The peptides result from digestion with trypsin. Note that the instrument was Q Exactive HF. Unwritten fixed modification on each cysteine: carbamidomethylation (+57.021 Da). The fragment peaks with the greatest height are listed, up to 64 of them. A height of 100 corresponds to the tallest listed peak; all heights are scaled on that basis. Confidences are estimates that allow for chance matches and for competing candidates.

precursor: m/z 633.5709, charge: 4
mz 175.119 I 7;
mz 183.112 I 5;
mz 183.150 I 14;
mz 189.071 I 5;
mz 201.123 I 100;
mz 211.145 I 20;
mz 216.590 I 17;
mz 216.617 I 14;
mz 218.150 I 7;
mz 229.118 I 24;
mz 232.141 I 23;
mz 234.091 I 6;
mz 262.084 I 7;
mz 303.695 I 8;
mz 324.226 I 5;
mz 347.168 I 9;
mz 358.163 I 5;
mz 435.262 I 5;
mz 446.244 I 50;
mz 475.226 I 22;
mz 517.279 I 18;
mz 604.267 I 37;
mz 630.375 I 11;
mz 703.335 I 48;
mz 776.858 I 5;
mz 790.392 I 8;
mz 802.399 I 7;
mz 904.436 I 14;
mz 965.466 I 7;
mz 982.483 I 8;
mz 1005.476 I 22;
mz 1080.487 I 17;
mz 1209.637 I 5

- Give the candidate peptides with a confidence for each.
  DIEPLLANLTENKDYVVEQDGR [0.99]

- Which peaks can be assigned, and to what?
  {"175.119": "y1", "183.150": "int PL-CO", "201.123": "a2", "211.145": "int PL", "229.118": "b2", "232.141": "y2", "324.226": "int PLL", "347.168": "y3", "358.163": "b3", "475.226": "y4", "604.267": "y5", "703.335": "y6", "776.858": "y13(2+)", "802.399": "y7", "965.466": "y8", "982.483": "y17(2+)", "1080.487": "y9", "1209.637": "b11"}